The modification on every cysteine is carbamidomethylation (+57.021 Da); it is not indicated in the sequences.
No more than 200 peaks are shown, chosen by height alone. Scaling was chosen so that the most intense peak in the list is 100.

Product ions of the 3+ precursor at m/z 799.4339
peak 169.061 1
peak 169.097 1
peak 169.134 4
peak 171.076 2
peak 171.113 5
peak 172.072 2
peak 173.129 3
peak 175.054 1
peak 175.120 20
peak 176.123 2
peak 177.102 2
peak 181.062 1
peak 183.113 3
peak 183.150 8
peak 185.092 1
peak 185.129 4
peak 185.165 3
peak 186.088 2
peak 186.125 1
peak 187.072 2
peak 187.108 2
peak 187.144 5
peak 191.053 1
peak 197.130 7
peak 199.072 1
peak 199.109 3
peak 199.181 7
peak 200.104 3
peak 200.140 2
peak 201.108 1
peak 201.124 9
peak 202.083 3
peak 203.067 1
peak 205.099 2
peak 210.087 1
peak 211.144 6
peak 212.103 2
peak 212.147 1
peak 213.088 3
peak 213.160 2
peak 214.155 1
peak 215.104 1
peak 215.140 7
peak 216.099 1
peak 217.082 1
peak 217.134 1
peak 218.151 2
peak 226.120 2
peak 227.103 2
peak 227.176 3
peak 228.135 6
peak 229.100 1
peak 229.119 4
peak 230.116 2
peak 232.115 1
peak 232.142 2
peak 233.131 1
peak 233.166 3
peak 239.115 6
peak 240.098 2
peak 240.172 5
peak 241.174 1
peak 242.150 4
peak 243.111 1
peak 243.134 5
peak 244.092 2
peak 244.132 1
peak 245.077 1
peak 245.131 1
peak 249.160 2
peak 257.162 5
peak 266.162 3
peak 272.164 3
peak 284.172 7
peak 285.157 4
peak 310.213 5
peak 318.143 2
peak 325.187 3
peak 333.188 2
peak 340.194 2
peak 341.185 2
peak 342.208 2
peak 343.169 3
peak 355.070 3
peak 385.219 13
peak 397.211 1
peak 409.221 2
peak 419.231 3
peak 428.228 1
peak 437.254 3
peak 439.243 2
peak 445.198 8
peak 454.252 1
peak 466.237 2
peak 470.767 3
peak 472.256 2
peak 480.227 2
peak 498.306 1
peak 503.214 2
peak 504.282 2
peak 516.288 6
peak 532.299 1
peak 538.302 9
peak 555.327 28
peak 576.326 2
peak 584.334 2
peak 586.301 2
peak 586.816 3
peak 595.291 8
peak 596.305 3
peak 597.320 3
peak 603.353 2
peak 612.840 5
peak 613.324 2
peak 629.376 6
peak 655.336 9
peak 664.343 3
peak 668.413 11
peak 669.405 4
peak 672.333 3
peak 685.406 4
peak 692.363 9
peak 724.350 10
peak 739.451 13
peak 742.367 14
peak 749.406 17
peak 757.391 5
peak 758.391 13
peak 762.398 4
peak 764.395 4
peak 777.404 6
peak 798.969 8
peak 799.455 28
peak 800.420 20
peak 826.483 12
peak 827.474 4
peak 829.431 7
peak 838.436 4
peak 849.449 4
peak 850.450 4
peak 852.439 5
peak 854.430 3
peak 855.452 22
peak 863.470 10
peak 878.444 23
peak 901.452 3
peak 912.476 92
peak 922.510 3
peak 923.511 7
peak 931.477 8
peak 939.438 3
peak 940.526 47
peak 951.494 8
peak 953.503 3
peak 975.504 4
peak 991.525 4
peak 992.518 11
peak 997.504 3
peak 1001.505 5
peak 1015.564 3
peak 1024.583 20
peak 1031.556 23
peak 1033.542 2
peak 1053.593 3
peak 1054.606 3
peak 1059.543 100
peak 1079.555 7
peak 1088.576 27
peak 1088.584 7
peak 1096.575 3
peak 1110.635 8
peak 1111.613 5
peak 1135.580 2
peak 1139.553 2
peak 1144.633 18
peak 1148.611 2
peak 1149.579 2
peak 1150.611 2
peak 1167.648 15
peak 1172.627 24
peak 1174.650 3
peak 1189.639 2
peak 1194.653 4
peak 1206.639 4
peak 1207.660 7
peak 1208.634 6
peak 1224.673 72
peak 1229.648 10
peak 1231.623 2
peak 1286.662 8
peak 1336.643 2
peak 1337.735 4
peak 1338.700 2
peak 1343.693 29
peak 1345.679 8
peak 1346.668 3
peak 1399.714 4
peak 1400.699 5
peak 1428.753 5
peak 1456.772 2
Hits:
1. [+43.0058]-MNRPLSLGFIGGGINSAIGLTHK - 85%
2. none of these - 15%
Modified residues: carbamylation on the N-terminus
Chemical formula: C105H174N32O30S
Precursor error: +0.2 ppm
Explained intensity: 56%
Bonds covered: 20 of 22
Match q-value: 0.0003
Protein match: Gfo/Idh/MocA family oxidoreductase (HWQ14_13500, A0A7H8UFD8)
Order not fixed by the main ion series: P4-L5, H22-K23
Annotated peaks:
int LG	171.113
int GGG	172.072
int LS-CO	173.129
b1	175.054
int GF-CO	177.102
int LS-H2O	183.113
int PL-CO	183.150
int AI	185.129
int LT-CO	187.144
int LT-H2O	197.130
int IN-CO	200.140
int LS	201.124
int NS	202.083
int GF	205.099
int PL	211.144
int PL isotope	212.147
int LT	215.140
int IN	228.135
int TH	239.115
int AIG	242.150
y2-H2O	266.162
int SAI	272.164
y2	284.172
int GIN	285.157
y3	385.219
int GLTH	409.221
b7-H2O^2+	419.231
b7^2+	428.228
b3	445.198
y9^2+	470.767
y4	498.306
y5-NH3	538.302
y5	555.327
y12^2+	584.334
b10^2+	586.816
y13^2+	612.840
b5	655.336
y6	668.413
b6-H2O	724.350
y7	739.451
b6	742.367
b15-NH3^2+	777.404
y8	826.483
b16^2+	829.431
b7-NH3	838.436
b7	855.452
b8	912.476
y9-H2O	922.510
y9-NH3	923.511
y9	940.526
y10	1053.593
y21^2+	1054.606
b9	1059.543
y11	1110.635
y22^2+	1111.613
a10	1144.633
y12-NH3	1150.611
y12	1167.648
b10	1172.627
y13-NH3	1207.660
y13	1224.673
b11	1229.648
b12	1286.662
b13	1343.693
b14	1456.772

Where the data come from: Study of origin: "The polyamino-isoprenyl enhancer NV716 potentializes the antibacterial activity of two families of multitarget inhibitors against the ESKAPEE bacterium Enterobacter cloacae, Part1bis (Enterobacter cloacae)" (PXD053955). Organism: Enterobacter cloacae. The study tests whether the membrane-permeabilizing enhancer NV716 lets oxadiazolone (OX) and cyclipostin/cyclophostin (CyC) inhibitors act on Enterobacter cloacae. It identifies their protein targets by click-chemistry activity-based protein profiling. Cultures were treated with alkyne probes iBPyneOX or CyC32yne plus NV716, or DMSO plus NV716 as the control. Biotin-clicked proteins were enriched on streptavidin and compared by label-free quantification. Conditions of this sample: strain: ATCC 23355; material: cell lysate; extract: streptavidin enrichment of click-labelled proteins. Digest: trypsin. MS instrument: Q Exactive Plus. Charge deconvolution was applied to those fragments whose charge was readable.